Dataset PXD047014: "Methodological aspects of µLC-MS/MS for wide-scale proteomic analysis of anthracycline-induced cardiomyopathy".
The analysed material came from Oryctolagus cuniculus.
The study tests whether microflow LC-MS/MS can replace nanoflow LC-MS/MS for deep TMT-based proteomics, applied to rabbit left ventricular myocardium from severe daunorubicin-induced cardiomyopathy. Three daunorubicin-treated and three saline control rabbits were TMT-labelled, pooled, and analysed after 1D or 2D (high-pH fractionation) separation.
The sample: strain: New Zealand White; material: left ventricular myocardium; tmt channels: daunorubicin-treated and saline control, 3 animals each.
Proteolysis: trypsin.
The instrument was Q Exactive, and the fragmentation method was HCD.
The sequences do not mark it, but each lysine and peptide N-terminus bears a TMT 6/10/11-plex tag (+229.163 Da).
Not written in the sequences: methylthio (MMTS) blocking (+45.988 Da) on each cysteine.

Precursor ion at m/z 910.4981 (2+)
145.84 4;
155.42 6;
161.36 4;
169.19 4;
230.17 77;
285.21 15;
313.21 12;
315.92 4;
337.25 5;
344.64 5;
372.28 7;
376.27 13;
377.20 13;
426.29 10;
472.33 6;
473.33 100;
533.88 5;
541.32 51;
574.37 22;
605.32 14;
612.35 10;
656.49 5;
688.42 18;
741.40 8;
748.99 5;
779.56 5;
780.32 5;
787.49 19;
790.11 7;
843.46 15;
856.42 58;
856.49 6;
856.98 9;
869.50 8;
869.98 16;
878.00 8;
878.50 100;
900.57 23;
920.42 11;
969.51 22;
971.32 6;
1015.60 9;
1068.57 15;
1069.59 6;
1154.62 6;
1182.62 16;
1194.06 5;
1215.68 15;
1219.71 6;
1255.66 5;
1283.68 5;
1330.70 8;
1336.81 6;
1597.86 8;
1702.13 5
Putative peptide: M[Oxidation]LDAEDIVNTPK
P(correct): 99%
PTMs: oxidation on M1 | Elemental formula: C73[13C]8H136N16[15N]2O26S | Matched intensity: 74% | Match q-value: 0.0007
Annotation: 230.17 is tag ion; 376.27 is y1; 377.20 is b1; 426.29 is b2-CH4SO; 473.33 is y2; 541.32 is b3-CH4SO; 574.37 is y3; 605.32 is b3; 612.35 is b4-CH4SO; 688.42 is y4; 741.40 is b5-CH4SO; 787.49 is y5; 856.42 is b6-CH4SO; 878.50 is p-CH4SO²⁺; 900.57 is y6; 920.42 is b6; 969.51 is b7-CH4SO; 1015.60 is y7; 1068.57 is b8-CH4SO; 1182.62 is b9-CH4SO; 1215.68 is y9; 1330.70 is y10